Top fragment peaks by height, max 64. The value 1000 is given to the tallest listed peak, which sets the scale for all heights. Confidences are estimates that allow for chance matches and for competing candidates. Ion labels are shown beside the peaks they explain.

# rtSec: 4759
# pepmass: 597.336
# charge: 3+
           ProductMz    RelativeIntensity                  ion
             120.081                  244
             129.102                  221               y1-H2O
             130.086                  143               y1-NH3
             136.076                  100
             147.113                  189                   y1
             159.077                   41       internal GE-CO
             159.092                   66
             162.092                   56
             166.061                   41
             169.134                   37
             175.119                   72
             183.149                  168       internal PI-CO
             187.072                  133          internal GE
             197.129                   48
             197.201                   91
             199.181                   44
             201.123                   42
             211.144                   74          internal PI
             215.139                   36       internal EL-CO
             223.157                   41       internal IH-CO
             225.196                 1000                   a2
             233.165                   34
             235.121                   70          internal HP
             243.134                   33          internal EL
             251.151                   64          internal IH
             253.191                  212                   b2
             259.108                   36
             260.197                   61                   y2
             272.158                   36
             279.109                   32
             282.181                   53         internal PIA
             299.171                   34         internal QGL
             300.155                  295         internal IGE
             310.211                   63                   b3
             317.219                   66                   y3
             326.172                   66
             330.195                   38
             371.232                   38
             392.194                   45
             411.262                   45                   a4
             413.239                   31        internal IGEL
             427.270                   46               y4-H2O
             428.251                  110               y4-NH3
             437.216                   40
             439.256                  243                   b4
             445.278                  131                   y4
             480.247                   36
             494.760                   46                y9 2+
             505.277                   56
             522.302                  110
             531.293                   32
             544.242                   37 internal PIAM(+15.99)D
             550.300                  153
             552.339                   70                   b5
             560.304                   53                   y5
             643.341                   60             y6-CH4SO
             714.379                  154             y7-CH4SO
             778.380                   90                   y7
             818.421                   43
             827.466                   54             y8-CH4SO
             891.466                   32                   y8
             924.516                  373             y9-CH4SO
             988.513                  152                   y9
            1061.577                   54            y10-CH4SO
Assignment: (+26.02)-IIGELIHPIAM(+15.99)DQGLK
Match confidence: probable, 90%
Modifications: an acetaldehyde adduct on the N-terminus and oxidation on M11 | Theoretical neutral mass: 1788.9808 Da | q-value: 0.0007 | Protein: Elongation factor Tu (tuf, Q73PN3) | Taxon: Treponema denticola | Neutral mass: 1788.986 Da

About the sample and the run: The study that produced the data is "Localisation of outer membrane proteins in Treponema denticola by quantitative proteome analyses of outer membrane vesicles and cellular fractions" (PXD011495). The sample was sourced from Treponema denticola ATCC 35405. Conditions of this sample: strain: ATCC 35405. Protein digestion was performed with trypsin. Which instrument and fragmentation? Q Exactive and HCD.